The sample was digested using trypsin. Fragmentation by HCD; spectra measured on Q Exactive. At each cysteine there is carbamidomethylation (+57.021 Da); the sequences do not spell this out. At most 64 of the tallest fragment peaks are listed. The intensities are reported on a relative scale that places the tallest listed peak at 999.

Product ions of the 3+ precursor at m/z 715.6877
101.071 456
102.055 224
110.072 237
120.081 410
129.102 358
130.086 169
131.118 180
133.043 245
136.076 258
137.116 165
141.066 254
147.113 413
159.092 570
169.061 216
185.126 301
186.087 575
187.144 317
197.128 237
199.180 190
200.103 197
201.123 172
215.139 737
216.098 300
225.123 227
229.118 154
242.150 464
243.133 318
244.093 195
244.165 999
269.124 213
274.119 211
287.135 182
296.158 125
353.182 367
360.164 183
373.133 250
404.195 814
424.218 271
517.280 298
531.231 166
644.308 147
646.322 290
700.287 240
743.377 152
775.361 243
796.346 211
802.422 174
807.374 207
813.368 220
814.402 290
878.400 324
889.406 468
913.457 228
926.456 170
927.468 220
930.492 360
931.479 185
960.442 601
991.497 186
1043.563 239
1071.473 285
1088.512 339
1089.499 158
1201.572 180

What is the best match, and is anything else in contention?
ANTESQSLILQANEELCPK (prob. 99%)

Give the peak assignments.
101.071 -> immonium Q, 102.055 -> immonium E, 129.102 -> y1-H2O, 130.086 -> y1-NH3, 133.043 -> immonium C(cam), 147.113 -> y1, 169.061 -> b2-NH3, 186.087 -> b2, 244.165 -> y2, 269.124 -> b3-H2O, 287.135 -> b3, 373.133 -> int(NEE), 404.195 -> y3, 517.280 -> y4, 646.322 -> y5, 700.287 -> b7-H2O, 775.361 -> y6, 813.368 -> b8-H2O, 889.406 -> y7, 926.456 -> b9-H2O, 960.442 -> y8, 1071.473 -> y9-NH3, 1088.512 -> y9

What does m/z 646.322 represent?
At m/z 646.322 the ion is y5, which denotes the last 5 residues (ELCPK), charge 1+.

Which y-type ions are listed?
y1, y2, y3, y4, y5, y6, y7, y8 and y9.

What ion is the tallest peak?
The m/z 244.165 peak is y2, meaning the last 2 residues (PK), charge 1+.